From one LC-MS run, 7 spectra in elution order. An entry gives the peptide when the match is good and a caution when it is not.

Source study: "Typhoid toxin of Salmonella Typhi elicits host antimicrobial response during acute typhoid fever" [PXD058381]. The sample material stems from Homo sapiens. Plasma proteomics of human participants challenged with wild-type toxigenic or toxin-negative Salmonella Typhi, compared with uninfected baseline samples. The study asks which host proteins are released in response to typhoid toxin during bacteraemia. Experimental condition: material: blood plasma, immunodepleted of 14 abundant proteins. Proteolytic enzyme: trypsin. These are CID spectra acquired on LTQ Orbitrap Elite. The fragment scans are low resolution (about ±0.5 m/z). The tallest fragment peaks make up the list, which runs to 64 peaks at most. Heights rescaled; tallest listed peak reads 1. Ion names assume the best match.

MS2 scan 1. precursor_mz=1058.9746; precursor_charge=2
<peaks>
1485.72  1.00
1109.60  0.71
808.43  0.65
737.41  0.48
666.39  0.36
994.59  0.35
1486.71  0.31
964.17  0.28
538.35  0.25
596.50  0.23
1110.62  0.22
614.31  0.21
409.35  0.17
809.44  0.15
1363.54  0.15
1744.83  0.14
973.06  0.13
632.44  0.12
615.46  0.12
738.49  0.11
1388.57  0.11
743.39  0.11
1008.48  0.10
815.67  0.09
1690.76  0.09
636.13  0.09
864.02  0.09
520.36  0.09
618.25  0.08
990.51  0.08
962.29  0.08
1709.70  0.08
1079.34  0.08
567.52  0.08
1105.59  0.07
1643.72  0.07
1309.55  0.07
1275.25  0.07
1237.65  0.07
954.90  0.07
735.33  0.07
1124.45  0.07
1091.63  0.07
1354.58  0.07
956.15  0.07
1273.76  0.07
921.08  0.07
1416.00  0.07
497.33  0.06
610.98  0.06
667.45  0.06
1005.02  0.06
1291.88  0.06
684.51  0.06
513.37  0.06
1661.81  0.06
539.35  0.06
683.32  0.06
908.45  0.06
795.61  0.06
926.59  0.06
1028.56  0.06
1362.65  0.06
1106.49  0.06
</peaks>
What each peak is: 1485.72 (y12) | 1109.60 (y9) | 808.43 (y7) | 737.41 (y6) | 666.39 (y5) | 994.59 (y8) | 1486.71 (y12 isotope) | 964.17 (y17-H2O^2) | 538.35 (y4) | 1110.62 (y9 isotope) | 614.31 (b7-H2O) | 409.35 (y3) | 809.44 (y7 isotope) | 1363.54 (b13-NH3) | 1744.83 (y15) | 973.06 (y17^2) | 632.44 (b7) | 738.49 (y6 isotope) | 1388.57 (y11) | 743.39 (y12^2) | 1008.48 (b10) | 1690.76 (b16-H2O) | 864.02 (y15-H2O^2) | 520.36 (y4-H2O) | 990.51 (b10-H2O) | 1105.59 (b11-H2O) | 1643.72 (y14) | 1309.55 (b12) | 1237.65 (y10) | 1091.63 (y9-H2O) | 667.45 (y5 isotope) | 513.37 (b6-H2O) | 539.35 (y4 isotope) | 1362.65 (b13-H2O)
Call: ATTVTGTPC[Trioxidation]QDWAAQEPHR (90%)
Monoisotopic mass: 2115.9280 Da; Precursor error: +3.1 ppm; Protein match: Plasminogen (PLG, P00747); Protein positions: 494-512

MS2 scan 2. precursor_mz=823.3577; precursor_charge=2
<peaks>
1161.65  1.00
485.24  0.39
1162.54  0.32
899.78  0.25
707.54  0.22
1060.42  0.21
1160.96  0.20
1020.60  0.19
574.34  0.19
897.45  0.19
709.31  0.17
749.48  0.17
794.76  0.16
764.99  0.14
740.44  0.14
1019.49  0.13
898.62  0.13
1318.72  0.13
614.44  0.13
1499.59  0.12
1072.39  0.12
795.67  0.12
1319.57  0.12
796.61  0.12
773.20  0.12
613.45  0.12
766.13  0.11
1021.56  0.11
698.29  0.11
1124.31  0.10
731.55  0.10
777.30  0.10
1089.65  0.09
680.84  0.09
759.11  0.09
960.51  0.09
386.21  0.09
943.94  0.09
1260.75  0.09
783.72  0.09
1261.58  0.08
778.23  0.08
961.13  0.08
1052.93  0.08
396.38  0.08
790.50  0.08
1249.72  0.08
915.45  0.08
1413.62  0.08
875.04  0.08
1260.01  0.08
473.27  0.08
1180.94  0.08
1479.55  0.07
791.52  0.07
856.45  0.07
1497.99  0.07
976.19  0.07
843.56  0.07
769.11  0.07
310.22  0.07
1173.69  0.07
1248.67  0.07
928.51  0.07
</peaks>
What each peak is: 1161.65 (y9) | 485.24 (b5) | 1162.54 (y9 isotope) | 1060.42 (y8) | 574.34 (y4) | 897.45 (y7) | 749.48 (b7) | 898.62 (y7 isotope) | 1318.72 (b12-H2O) | 1499.59 (b13) | 1072.39 (b10) | 386.21 (b4) | 1260.75 (y10) | 1261.58 (y10 isotope) | 473.27 (y3) | 310.22 (y2) | 1173.69 (b11)
Call: AGEQVTYTC[Trioxidation]ATYYK (85%)
Monoisotopic mass: 1644.6978 Da; Precursor error: +1.9 ppm; Protein match: Complement factor H (CFH, P08603); Protein positions: 1010-1023

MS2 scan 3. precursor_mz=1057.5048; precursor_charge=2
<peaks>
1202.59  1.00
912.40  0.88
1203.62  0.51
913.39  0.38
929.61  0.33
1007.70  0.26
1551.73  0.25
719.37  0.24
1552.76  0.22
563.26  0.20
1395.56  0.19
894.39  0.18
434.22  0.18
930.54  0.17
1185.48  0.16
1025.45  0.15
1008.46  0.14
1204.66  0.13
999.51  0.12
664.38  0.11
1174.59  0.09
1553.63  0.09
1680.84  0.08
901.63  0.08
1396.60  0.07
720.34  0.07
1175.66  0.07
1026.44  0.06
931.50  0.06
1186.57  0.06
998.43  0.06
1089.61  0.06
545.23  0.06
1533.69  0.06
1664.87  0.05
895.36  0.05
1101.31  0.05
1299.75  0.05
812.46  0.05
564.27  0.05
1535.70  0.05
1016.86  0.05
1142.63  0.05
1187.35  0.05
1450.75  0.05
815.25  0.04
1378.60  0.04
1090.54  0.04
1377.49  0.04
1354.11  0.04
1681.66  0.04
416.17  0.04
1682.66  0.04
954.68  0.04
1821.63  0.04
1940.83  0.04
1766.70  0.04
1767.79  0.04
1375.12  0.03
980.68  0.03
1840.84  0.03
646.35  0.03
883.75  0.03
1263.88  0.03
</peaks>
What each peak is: 1202.59 (b10) | 912.40 (y8) | 1203.62 (b10 isotope) | 913.39 (y8 isotope) | 929.61 (b8) | 1551.73 (y13 or b13) | 719.37 (b6) | 563.26 (y5 or b5) | 1395.56 (y12) | 894.39 (y8-H2O) | 434.22 (y4) | 930.54 (b8 isotope) | 1185.48 (y10) | 1025.45 (y9) | 664.38 (y6) | 1174.59 (a10) | 1680.84 (b14) | 901.63 (a8) | 1396.60 (y12 isotope) | 720.34 (b6 isotope) | 1026.44 (y9 isotope) | 1186.57 (y10 isotope) | 1089.61 (b9) | 1664.87 (y14) | 1299.75 (b11) | 1450.75 (b12) | 815.25 (y7) | 1378.60 (y12-NH3) | 1090.54 (b9 isotope) | 1681.66 (b14 isotope) | 416.17 (y4-H2O) | 646.35 (y6-H2O)
Call: YGQTIRPIC[Carbamidomethyl]LPC[Trioxidation]TEGTTR (90%)
Monoisotopic mass: 2112.9932 Da; Precursor error: +0.9 ppm; Protein match: Complement factor B (CFB, P00751); Protein positions: 588-605

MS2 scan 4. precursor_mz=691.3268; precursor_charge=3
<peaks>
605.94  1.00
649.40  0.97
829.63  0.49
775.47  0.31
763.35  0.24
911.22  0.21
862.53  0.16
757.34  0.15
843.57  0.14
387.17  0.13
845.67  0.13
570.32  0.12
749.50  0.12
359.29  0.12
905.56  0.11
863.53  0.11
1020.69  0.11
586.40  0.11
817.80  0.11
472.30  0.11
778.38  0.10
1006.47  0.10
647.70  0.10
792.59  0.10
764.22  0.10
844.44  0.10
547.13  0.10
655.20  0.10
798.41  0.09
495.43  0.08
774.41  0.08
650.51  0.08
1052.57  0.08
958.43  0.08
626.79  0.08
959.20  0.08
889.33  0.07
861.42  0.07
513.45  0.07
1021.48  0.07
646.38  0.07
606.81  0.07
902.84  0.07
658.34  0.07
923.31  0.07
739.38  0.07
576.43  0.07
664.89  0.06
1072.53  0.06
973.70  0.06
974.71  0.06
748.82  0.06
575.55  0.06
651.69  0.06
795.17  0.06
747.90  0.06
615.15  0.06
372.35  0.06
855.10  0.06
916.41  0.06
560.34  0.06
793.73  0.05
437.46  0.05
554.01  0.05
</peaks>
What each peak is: 605.94 (y10^2) | 649.40 (y11^2) | 775.47 (b8) | 763.35 (y13^2) | 862.53 (b9) | 757.34 (b8-H2O or y6-NH3) | 843.57 (b16^2) | 387.17 (y3) | 863.53 (b9 isotope) | 774.41 (y6) | 646.38 (y5)
Call: SEGSSVN[Deamidated]LSPPLEQC[Carbamidomethyl]VPDR (85%)
Monoisotopic mass: 2070.9528 Da; Precursor error: +2.8 ppm; Protein match: Prothrombin (F2, P00734); Protein positions: 199-217

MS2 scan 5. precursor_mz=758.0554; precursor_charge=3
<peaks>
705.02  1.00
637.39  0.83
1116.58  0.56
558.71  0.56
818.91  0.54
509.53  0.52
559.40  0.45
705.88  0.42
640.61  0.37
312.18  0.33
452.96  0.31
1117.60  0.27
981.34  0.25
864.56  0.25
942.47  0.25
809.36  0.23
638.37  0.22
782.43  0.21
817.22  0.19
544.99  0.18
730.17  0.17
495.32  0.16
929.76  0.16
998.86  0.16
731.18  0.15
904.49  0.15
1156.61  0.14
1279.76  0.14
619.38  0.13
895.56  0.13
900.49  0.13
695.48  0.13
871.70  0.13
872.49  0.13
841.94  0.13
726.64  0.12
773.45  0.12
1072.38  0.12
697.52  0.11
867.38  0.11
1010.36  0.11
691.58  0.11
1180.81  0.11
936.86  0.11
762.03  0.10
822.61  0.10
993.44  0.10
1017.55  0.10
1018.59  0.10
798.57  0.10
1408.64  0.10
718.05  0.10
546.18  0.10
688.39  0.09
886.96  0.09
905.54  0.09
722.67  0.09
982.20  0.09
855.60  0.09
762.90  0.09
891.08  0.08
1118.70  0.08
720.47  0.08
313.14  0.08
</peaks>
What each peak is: 705.02 (b12^2) | 637.39 (y5) | 1116.58 (b10) | 558.71 (b10^2) | 818.91 (b14^2) | 509.53 (b9^2) | 640.61 (b11^2) | 312.18 (y2) | 452.96 (b8^2) | 1117.60 (b10 isotope) | 981.34 (b17^2) | 864.56 (y7) | 638.37 (y5 isotope) | 904.49 (b8) | 1156.61 (y9) | 1279.76 (b11) | 619.38 (y5-H2O or y10-H2O^2) | 1072.38 (y18^2) | 867.38 (b15^2) | 993.44 (y8) | 1017.55 (b9) | 1408.64 (b12) | 905.54 (b8 isotope)
Call: EGAIHRE[Dehydrated]ELVYELNPLDHR (35%); else EGAIHREE[Dehydrated]LVYELNPLDHR (35%); else E[Dehydrated]GAIHREELVYELNPLDHR (20%)
Same sequence; the site is what is uncertain.

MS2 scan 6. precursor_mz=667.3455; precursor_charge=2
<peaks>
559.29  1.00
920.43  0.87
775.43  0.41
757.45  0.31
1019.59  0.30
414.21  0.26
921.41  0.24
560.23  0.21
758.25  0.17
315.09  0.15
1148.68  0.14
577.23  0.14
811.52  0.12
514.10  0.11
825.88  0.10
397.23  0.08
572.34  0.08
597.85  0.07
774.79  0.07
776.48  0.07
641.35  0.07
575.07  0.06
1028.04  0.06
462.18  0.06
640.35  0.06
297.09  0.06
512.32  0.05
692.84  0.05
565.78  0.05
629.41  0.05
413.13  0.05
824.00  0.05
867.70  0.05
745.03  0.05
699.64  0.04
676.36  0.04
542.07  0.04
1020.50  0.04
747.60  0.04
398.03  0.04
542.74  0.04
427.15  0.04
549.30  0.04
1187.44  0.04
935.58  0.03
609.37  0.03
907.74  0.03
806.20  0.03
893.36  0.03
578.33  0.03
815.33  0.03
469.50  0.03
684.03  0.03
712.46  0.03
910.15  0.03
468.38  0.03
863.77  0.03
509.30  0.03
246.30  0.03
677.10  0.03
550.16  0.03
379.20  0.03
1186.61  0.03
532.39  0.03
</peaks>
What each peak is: 559.29 (y4) | 920.43 (y7) | 775.43 (b7) | 757.45 (y6) | 1019.59 (y8) | 414.21 (b4) | 921.41 (y7 isotope) | 315.09 (b3) | 1148.68 (y9) | 577.23 (b5) | 397.23 (b4-NH3) | 776.48 (b7 isotope) | 641.35 (y5-NH3) | 462.18 (y3) | 640.35 (y5-H2O) | 297.09 (b3-H2O) | 676.36 (b6) | 1020.50 (y8 isotope) | 549.30 (a5) | 578.33 (b5 isotope) | 379.20 (y6^2)
Call: NAEVYVVPWEK (99%)
Monoisotopic mass: 1332.6714 Da; Precursor error: +3.8 ppm; Protein match: Kininogen-1 (KNG1, P01042); Protein positions: 352-362; Peptide ends: one end was not made by the enzyme

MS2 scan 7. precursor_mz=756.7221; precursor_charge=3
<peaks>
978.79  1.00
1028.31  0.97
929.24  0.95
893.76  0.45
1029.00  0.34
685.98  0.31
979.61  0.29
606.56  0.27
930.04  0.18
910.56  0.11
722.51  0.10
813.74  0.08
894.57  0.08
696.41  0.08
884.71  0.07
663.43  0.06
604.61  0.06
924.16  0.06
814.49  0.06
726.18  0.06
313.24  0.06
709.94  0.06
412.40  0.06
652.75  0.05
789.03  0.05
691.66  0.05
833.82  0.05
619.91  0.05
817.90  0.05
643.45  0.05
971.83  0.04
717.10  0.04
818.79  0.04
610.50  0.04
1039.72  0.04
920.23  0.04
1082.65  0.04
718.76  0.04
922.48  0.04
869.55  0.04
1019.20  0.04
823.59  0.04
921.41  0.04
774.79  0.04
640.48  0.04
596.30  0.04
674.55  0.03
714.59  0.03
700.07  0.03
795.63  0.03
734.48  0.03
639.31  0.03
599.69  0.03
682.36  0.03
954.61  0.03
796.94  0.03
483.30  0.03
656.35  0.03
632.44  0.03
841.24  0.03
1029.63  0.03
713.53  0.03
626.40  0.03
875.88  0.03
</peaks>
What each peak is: 978.79 (y17^2) | 1028.31 (y18^2) | 929.24 (y16^2) | 893.76 (y15^2) | 685.98 (y18^3) | 606.56 (y10^2) | 313.24 (b3) | 412.40 (b4) | 643.45 (b6) | 483.30 (b5)
Call: NVVVAC[Carbamidomethyl]EN[Deamidated]GLPVHLDQSIFR (75%); else NVVVAC[Carbamidomethyl]ENGLPVHLDQ[Deamidated]SIFR (10%)
Same sequence; the site is what is uncertain.
Protein match: Angiogenin (ANG, P03950); Protein positions: 126-145